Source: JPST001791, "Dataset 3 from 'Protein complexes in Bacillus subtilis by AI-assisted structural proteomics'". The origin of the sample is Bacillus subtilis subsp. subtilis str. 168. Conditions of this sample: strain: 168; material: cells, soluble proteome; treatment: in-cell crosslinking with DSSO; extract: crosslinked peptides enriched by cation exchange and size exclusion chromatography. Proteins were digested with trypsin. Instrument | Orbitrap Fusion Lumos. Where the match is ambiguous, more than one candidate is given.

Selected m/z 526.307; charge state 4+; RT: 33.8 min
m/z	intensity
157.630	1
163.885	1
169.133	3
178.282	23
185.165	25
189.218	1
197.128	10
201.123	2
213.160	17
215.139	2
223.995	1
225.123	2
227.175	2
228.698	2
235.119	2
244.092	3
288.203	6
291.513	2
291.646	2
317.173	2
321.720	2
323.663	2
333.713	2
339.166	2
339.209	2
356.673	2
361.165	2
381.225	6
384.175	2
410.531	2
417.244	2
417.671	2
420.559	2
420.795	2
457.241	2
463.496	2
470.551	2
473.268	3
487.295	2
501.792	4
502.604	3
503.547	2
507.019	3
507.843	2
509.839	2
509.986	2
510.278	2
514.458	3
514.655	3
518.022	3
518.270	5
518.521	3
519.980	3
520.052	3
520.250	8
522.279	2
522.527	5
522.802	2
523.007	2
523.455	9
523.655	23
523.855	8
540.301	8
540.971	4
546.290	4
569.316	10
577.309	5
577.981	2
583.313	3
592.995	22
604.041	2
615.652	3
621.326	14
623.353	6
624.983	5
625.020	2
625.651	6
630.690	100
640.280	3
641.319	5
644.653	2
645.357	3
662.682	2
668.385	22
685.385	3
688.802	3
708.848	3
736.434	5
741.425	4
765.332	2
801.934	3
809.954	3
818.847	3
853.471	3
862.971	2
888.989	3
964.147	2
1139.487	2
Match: VLLASHLGRPKGEVVEELR
ID confidence: 99%
Calculated mass: 2101.2008 Da
Explained intensity: 45%
Backbone bonds with an ion: 10 of 18
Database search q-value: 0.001
Protein match: Phosphoglycerate kinase (pgk, P40924)
Order not shown by the fragments: L7-V14, L18-R19
What each peak is: 630.690 -> y17^3+ | 185.165 -> a2 | 592.995 -> y16^3+ | 668.385 -> y18^3+ | 213.160 -> b2 | 569.316 -> y15^3+ | 540.301 -> y14^3+ | 288.203 -> y2 | 741.425 -> y13^2+ | 546.290 -> y4 | 853.471 -> y15^2+ | 473.268 -> y17^4+ | 809.954 -> y14^2+ | 888.989 -> y16^2+ | 645.357 -> y5 | 227.175 -> internal LL | 417.244 -> y3